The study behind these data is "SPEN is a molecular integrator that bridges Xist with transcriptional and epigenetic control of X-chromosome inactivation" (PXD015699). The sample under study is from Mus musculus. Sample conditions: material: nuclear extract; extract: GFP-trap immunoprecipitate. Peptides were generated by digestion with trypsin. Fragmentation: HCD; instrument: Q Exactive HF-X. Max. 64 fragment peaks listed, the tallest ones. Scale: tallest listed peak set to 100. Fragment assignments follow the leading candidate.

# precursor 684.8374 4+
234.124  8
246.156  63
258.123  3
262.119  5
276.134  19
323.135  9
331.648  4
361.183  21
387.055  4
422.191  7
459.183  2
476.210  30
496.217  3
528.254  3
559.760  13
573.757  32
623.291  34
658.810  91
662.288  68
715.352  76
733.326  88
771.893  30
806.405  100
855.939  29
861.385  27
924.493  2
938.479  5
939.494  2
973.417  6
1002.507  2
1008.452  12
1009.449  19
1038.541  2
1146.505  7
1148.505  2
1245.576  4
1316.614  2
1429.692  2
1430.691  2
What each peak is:
234.124	a2
246.156	y2
258.123	int. AW
262.119	b2
276.134	int. FQ
323.135	y5-NH3²⁺
331.648	y5²⁺
361.183	y3
422.191	y7-H2O²⁺
459.183	y4-NH3
476.210	y4
573.757	b10²⁺
623.291	b11²⁺
658.810	b12²⁺
662.288	y5
715.352	b13²⁺
733.326	y6
771.893	b14²⁺
806.405	b15-H2O²⁺
855.939	b16-H2O²⁺
861.385	y7
938.479	b17²⁺
1002.507	b18²⁺
1008.452	y8
1009.449	b9
1146.505	b10
1245.576	b11
1316.614	b12
1429.692	b13
1430.691	b13 M+1
Call: NFAGNRFSDHVALLSVFQAWDDAR
Probability correct: 0.99
Could also be: none in contention
Mods: none; Calculated monoisotopic mass: 2735.3204 Da; Taxon: Mus musculus; Measured neutral mass: 2735.320 Da